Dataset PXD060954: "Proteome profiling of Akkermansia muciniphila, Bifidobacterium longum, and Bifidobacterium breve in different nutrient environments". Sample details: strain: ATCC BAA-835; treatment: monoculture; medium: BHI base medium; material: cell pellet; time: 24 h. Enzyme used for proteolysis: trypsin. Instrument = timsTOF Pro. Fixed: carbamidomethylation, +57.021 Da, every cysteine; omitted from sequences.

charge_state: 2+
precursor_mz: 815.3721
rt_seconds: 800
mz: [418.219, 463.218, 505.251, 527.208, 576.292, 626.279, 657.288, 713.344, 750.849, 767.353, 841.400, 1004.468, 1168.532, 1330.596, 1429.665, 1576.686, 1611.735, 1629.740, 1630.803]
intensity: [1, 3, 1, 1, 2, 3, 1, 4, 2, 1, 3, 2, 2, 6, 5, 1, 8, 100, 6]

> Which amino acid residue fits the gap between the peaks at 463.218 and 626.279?
Subtraction gives 163.061, which matches the residue mass of tyrosine (Y) (163.063).

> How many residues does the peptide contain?
A total of 13 residues.

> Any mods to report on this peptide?
No modifications to list.

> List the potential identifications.
EAVYYYQHASGWR
Chance of being right: 0.99
Other candidates: none in contention

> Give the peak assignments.
1629.740 precursor+, 1330.596 y10+, 1429.665 y11+, 713.344 y6+, 841.400 y7+, 626.279 b5+, 463.218 b4+, 1004.468 y8+, 576.292 y5+, 750.849 y12++, 418.219 y3+, 505.251 y4+, 657.288 y10-NH3++

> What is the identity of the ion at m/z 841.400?
m/z 841.400 is assigned as y7+, that is, the last 7 residues (QHASGWR), charge 1+.

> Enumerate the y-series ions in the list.
y3, y4, y5, y6, y7, y8, y10, y11 and y12.

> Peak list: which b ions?
b4 and b5.

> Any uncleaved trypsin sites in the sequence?
Missed sites: 0.